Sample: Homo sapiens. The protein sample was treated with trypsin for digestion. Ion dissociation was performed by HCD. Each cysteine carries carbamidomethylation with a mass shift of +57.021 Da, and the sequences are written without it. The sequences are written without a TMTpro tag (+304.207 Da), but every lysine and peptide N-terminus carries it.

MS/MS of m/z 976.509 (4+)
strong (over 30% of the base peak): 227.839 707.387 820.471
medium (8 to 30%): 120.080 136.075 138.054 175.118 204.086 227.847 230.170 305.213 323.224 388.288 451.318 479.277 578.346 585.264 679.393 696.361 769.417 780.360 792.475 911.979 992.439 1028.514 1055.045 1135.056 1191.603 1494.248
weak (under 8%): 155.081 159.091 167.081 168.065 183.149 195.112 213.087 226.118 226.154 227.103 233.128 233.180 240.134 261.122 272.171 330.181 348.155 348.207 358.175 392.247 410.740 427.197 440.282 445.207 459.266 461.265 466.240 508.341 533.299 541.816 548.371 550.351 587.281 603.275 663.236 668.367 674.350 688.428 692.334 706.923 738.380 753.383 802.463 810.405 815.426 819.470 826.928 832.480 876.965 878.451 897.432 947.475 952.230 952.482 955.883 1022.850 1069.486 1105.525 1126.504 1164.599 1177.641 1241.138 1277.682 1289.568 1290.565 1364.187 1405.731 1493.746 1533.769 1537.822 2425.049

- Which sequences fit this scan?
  {"SSVELPPYSGTVLCGTQAVDKLPDGQEYQR": "confident, 99%"}

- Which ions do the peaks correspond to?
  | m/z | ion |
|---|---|
| 175.12 | y1 |
| 466.24 | y3 |
| 780.36 | y6 |
| 992.44 | y8 |
| 1105.53 | y9 |
| 1537.82 | y10 |
| 769.42 | y10++ |
| 826.93 | y11++ |
| 911.98 | y13++ |
| 1055.05 | y16++ |
| 1135.06 | y17++ |
| 1191.60 | y18++ |
| 1241.14 | y19++ |
| 1493.75 | y24++ |
| 1028.51 | y25+++ |
| 392.25 | b1 |
| 479.28 | b2 |
| 578.35 | b3 |
| 707.39 | b4 |
| 820.47 | b5 |
| 1177.64 | b8 |
| 1533.77 | y25-NH3++ |
| 461.27 | b2-H2O |
| 802.46 | b5-H2O |
| 550.35 | a3 |
| 679.39 | a4 |
| 792.48 | a5 |
| 195.11 | int(PP) |
| 213.09 | int(PD) |
| 233.13 | int(PY-CO) |
| 261.12 | int(PY) |
| 348.16 | int(PYS) |
| 358.18 | int(PPY) |
| 445.21 | int(PPYS) |
| 603.28 | int(PPYSGT) |
| 136.08 | immonium Y |
| 305.21 | cleaved tag |
| 1494.25 | y24++ isotope |

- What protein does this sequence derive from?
  Ubiquitin carboxyl-terminal hydrolase 10 (USP10, Q14694), residues 27 to 56.